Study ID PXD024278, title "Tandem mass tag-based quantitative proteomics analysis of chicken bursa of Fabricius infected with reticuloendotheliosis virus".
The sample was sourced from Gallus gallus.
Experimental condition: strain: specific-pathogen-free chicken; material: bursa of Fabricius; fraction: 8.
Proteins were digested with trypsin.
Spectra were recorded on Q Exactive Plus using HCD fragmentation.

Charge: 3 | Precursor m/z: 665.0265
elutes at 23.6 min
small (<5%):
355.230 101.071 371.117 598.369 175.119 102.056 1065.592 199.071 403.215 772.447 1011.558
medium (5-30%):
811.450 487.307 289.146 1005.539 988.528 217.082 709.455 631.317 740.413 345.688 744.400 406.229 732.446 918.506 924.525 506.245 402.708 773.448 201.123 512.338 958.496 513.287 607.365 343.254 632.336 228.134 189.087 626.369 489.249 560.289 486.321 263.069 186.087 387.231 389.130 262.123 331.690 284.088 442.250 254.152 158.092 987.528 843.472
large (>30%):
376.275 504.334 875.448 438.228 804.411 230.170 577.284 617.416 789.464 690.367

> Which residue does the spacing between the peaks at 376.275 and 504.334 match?
Delta = 128.059; match: glutamine (Q) (residue mass 128.059).

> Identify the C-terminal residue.
That is lysine (K).

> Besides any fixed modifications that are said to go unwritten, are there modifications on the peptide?
Yes, report a TMT 6/10/11-plex tag on the N-terminus, oxidation on M1 and a TMT 6/10/11-plex tag on K14.

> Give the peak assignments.
m/z 376.275: y1
m/z 504.334: y2
m/z 875.448: b6
m/z 804.411: b5
m/z 230.170: cleaved tag
m/z 577.284: b3
m/z 617.416: y3
m/z 789.464: y5
m/z 690.367: b4
m/z 811.450: b6-CH4SO
m/z 487.307: y2-NH3
m/z 1005.539: y7
m/z 988.528: b7
m/z 217.082: int SE
m/z 740.413: b5-CH4SO
m/z 732.446: y4
m/z 918.506: y6
m/z 506.245: b2
m/z 201.123: int LS
m/z 513.287: b3-CH4SO
m/z 228.134: int IN
m/z 189.087: int SE-CO
m/z 626.369: b4-CH4SO
m/z 486.321: y2-H2O
m/z 186.087: int NA
m/z 389.130: int SEGD
m/z 442.250: b2-CH4SO
m/z 158.092: int NA-CO
m/z 987.528: y7-H2O
m/z 101.071: imm(Q)
m/z 102.056: imm(E)
m/z 199.071: int SE-H2O
m/z 1011.558: b8-CH4SO

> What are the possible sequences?
#1 [TMT6plex]-M[Oxidation]EAINALSEGDLQK[TMT6plex], very strong, 99%